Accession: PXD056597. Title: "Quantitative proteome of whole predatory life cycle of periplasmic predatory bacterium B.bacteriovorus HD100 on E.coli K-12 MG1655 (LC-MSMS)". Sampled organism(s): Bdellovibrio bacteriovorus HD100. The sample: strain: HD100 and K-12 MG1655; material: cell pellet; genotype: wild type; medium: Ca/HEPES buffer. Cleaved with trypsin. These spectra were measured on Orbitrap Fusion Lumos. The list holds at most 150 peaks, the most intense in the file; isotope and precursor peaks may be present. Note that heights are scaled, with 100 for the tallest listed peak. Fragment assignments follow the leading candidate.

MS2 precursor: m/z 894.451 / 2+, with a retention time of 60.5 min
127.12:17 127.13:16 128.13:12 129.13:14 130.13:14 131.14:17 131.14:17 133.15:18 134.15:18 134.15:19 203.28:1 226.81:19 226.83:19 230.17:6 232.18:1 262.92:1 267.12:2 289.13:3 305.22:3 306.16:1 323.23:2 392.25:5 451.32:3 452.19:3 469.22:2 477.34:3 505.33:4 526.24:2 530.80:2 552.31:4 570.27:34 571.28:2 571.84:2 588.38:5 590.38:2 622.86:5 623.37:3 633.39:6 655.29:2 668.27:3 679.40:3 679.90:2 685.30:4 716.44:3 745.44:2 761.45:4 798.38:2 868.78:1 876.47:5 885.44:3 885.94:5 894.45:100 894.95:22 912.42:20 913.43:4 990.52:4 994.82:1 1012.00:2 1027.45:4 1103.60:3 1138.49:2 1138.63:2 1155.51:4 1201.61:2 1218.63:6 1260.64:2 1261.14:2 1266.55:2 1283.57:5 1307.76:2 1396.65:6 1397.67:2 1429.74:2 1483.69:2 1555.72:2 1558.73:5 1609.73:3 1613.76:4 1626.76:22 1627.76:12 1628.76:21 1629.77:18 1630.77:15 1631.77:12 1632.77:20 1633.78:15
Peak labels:
- y2, 306.16
- y3, 469.22
- y4, 570.27
- y5, 685.30
- y6, 798.38
- y7, 912.42
- y8, 1027.45
- y9, 1155.51
- y10, 1283.57
- y11, 1396.65
- b1, 392.25
- b2, 505.33
- b3, 633.39
- b4, 761.45
- b5, 876.47
- b6, 990.52
- b7, 1103.60
- b8, 1218.63
- y2-NH3, 289.13
- y3-NH3, 452.19
- y5-NH3, 668.27
- y9-NH3, 1138.49
- y10-NH3, 1266.55
- b8-NH3, 1201.61
- a2, 477.34
- precursor-H2O 2+, 885.44
- precursor-NH3 2+, 885.94
- precursor 2+, 894.45
- whole tag, 305.22
- tag reporter, 127.12
- tag reporter, 127.13
- tag reporter, 128.13
- tag reporter, 129.13
- tag reporter, 130.13
- tag reporter, 131.14
- tag reporter, 131.14
- tag reporter, 133.15
- tag reporter, 134.15
- tag reporter, 134.15
- y4 isotope, 571.28
- precursor 2+ isotope, 894.95
- y7 isotope, 913.43
- y11 isotope, 1397.67
Best hit: (tmtpro)-SLQQDNLDTYMR (prob. 99%)
PTMs: a TMTpro tag on the N-terminus
Elemental formula: C69[13C]7H123N19[15N]2O26S
Backbone bonds with an ion: 10 of 11
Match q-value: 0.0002
From protein: Putative aminopeptidase (Bd0755, Q6MPT6)